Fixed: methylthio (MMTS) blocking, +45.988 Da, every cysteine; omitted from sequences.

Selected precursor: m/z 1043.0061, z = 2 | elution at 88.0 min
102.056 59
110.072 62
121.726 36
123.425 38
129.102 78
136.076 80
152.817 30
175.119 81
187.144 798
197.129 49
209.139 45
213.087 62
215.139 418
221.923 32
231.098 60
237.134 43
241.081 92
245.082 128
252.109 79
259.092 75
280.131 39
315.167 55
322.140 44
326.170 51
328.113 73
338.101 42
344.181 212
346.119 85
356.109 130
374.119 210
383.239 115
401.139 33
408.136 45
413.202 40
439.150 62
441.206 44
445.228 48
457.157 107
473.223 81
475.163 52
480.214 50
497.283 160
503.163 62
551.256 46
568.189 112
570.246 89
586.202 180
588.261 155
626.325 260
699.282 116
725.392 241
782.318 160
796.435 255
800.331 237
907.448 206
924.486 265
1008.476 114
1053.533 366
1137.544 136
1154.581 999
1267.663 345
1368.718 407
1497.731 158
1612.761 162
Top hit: TIEEDETITEQAVENHVK - 0.99
Modified residues: none | Monoisotopic mass: 2083.9910 Da | Error: +3.2 ppm | Matched intensity: 75% | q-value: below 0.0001 | Neutral mass: 2083.998 Da
Identified fragments:
102.056 59 imm E
110.072 62 imm H
121.726 36 ?
123.425 38 ?
129.102 78 y1-18
136.076 80 ?
152.817 30 ?
175.119 81 ?
187.144 798 a2
197.129 49 b2-18
209.139 45 int HV-28
213.087 62 int ET-18
215.139 418 b2
221.923 32 ?
231.098 60 int ET
237.134 43 int HV
241.081 92 int EE-18
245.082 128 ?
252.109 79 int NH
259.092 75 int EE
280.131 39 ?
315.167 55 ?
322.140 44 ?
326.170 51 b3-18
328.113 73 ?
338.101 42 ?
344.181 212 b3
346.119 85 ?
356.109 130 int EED-18
374.119 210 int EED
383.239 115 y3
401.139 33 ?
408.136 45 ?
413.202 40 ?
439.150 62 ?
441.206 44 ?
445.228 48 a4
457.157 107 ?
473.223 81 b4
475.163 52 int EDET
480.214 50 ?
497.283 160 y4
503.163 62 int EEDE
551.256 46 ?
568.189 112 ?
570.246 89 b5-18
586.202 180 ?
588.261 155 ?
626.325 260 y5
699.282 116 b6-18
725.392 241 y6
782.318 160 ?
796.435 255 y7
800.331 237 b7-18
907.448 206 ?
924.486 265 y8
1008.476 114 ?
1053.533 366 y9
1137.544 136 y10-17
1154.581 999 y10
1267.663 345 y11
1368.718 407 y12
1497.731 158 ?
1612.761 162 y14

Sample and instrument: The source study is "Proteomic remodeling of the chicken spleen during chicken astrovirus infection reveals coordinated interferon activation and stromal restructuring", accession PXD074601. Sampled organism(s): Gallus gallus. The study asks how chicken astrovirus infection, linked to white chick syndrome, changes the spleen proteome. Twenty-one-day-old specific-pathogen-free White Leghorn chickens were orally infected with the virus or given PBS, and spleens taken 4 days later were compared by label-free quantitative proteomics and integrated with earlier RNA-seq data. Sample conditions: strain: specific-pathogen-free White Leghorn; material: spleen; time: 4 days post-infection. Digestion enzyme: trypsin. Data acquired on Q Exactive.